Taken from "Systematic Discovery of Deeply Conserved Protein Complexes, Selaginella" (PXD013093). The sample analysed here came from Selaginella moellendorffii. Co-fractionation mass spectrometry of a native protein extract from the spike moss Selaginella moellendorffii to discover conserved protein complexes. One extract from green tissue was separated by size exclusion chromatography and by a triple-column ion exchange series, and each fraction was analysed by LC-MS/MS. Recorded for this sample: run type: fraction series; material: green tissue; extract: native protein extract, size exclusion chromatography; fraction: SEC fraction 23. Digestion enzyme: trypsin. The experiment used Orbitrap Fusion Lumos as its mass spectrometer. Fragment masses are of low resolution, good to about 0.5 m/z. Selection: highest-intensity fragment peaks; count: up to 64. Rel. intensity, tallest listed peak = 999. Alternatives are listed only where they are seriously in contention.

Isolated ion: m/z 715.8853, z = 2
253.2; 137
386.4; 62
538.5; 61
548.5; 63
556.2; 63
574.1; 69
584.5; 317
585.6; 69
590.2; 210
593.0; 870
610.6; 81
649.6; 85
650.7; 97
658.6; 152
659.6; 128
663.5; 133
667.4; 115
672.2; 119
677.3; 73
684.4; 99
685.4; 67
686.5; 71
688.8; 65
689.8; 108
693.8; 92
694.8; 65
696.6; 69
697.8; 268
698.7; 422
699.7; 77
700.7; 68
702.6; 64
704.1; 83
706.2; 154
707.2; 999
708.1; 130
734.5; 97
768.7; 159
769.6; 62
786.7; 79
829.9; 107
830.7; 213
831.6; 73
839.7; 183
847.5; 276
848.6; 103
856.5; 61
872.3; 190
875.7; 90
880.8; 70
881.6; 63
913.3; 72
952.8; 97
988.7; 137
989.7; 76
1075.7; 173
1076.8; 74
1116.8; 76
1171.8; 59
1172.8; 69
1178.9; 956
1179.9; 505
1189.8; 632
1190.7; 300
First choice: DHPELAALPATPAK
Chance of being right: 99%
Competing matches: none in contention
Precursor error: -0.3 ppm | Intensity explained: 44% | Bonds covered: 8 of 13 | Observed mass: 1429.756 Da
Assignments: 253.2 b2, 584.5 y6, 585.6 y6 iso1, 590.2 y12++, 658.6 y13++, 663.5 b6, 697.8 y7, 707.2 prec-H2O++, 734.5 b7, 768.7 y8, 769.6 y8 iso1, 839.7 y9, 847.5 b8, 848.6 b8 iso1, 952.8 y10, 1116.8 b11, 1178.9 y12, 1179.9 y12 iso1